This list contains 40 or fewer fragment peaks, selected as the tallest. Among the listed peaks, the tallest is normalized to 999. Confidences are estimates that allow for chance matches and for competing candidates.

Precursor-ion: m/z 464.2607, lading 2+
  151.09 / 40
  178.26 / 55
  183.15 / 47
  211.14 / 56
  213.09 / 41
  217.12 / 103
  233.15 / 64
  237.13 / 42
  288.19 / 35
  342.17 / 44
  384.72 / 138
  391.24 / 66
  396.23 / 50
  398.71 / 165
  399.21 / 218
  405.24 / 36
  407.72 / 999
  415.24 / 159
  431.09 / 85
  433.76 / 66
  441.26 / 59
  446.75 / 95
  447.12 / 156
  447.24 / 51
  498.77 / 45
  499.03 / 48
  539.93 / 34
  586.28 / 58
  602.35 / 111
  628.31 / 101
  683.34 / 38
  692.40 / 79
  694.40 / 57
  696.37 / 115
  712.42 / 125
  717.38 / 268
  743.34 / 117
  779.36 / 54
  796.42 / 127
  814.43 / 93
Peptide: LPDGGKEVL
Certainty: 0.99
Calculated monoisotopic mass: 926.5073 Da | Precursor mass error: -0.5 ppm | Matched intensity: 44% | Backbone bonds with an ion: 4 of 8 | Organism: Homo sapiens | Stretches of unproven order: G4-V8
Fragment ions:
  151.09 / 40 <n/a>
  178.26 / 55 <n/a>
  183.15 / 47 <a2+>
  211.14 / 56 <b2+>
  213.09 / 41 <internal-PD>
  217.12 / 103 <n/a>
  233.15 / 64 <n/a>
  237.13 / 42 <n/a>
  288.19 / 35 <n/a>
  342.17 / 44 <n/a>
  384.72 / 138 <n/a>
  391.24 / 66 <n/a>
  396.23 / 50 <n/a>
  398.71 / 165 <b8++>
  399.21 / 218 <n/a>
  405.24 / 36 <n/a>
  407.72 / 999 <y8++>
  415.24 / 159 <n/a>
  431.09 / 85 <n/a>
  433.76 / 66 <n/a>
  441.26 / 59 <n/a>
  446.75 / 95 <n/a>
  447.12 / 156 <n/a>
  447.24 / 51 <n/a>
  498.77 / 45 <n/a>
  499.03 / 48 <n/a>
  539.93 / 34 <n/a>
  586.28 / 58 <n/a>
  602.35 / 111 <y6+>
  628.31 / 101 <n/a>
  683.34 / 38 <n/a>
  692.40 / 79 <n/a>
  694.40 / 57 <n/a>
  696.37 / 115 <n/a>
  712.42 / 125 <n/a>
  717.38 / 268 <y7+>
  743.34 / 117 <n/a>
  779.36 / 54 <n/a>
  796.42 / 127 <b8+>
  814.43 / 93 <y8+>

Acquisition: The sample derives from Homo sapiens. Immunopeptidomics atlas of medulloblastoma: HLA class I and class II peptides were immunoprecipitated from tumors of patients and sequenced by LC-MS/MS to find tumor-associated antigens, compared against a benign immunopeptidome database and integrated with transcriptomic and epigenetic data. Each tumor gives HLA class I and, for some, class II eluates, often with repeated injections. The sample: material: brain tumor tissue; clinical group: medulloblastoma; extract: HLA class I immunoprecipitation (W6/32). No protease step here; the peptides were measured undigested. Acquired on Orbitrap Fusion Lumos with CID.